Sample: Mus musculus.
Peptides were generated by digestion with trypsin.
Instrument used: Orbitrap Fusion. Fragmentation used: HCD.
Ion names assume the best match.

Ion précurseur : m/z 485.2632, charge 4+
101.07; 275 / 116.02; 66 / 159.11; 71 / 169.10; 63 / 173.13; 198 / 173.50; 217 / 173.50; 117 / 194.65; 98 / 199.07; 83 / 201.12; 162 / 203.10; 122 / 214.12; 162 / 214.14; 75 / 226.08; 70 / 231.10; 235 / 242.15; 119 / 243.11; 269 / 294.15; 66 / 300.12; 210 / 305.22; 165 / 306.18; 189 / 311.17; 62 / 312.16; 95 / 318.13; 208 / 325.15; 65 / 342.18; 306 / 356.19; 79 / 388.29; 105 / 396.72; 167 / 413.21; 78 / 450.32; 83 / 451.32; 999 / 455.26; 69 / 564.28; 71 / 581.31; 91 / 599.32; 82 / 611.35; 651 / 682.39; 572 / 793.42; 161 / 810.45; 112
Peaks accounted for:
y1 +K[+304.2071] 451.32
y2 +C[+57.0215] 611.35
y2^2+ 306.18
y3 +A 682.39
y4 +Q 810.45
b2 +VN 214.12
b3 +Q 342.18
b4 +I 455.26
b6 +GS 599.32
y4-17 793.42
b3-17 325.15
b6-18 581.31
int VT-28 173.13
int VT 201.12
int TE-28 203.10
int TE 231.10
int QI 242.15
int NQ 243.11
int TES-18 300.12
int TES 318.13
int NQI 356.19
immonium Q 101.07
tag ion 305.22
Sequences that fit:
1) VNQIGSVTESLQAC[+57.0215]K[+304.2071] - 50%
2) VNQIGSVTESIQAC[+57.0215]K[+304.2071] - 50%
The sequence fits with Ile and with Leu.